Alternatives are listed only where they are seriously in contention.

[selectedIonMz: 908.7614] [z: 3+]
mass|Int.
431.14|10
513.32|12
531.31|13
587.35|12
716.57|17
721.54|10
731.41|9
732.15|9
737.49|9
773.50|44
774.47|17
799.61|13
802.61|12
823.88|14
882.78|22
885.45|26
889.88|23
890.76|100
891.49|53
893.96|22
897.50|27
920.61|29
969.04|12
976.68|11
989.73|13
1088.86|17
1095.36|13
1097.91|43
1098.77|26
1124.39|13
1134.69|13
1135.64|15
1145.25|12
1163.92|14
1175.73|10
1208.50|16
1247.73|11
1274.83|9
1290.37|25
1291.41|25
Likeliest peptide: VSNTEPDAATYNTLIDVFGEGGYYK
Match probability: 0.90
Elemental formula: C122H178N28O43
Calculated monoisotopic mass: 2723.2603 Da
Intensity explained: 34%
Bond coverage: 9 of 24
Observed mass: 2723.262 Da
Stretches of unproven order: V1-E5, P6-A9, T10-N12, T13-L14, D16-F18, G21-Y23, Y24-K25
Explained peaks: 513.32 is b5-H2O or y4-NH3, 531.31 is b5, 587.35 is y5, 716.57 is y6, 731.41 is y13++, 773.50 is y7, 774.47 is y7 iso1, 885.45 is b9, 920.61 is y8 or y16++, 976.68 is b18++, 1097.91 is y20++, 1134.69 is y10, 1208.50 is b23++, 1247.73 is y11

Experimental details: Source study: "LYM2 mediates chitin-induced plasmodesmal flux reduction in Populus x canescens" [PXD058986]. Biological source: Populus tremula x Populus alba. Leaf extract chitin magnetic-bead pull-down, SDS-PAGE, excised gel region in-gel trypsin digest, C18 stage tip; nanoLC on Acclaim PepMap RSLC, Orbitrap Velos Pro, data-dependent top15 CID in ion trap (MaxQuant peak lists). Proteolysis was carried out with trypsin. Spectra were acquired on LTQ Orbitrap Velos. The fragment scans are low resolution (about ±0.5 m/z).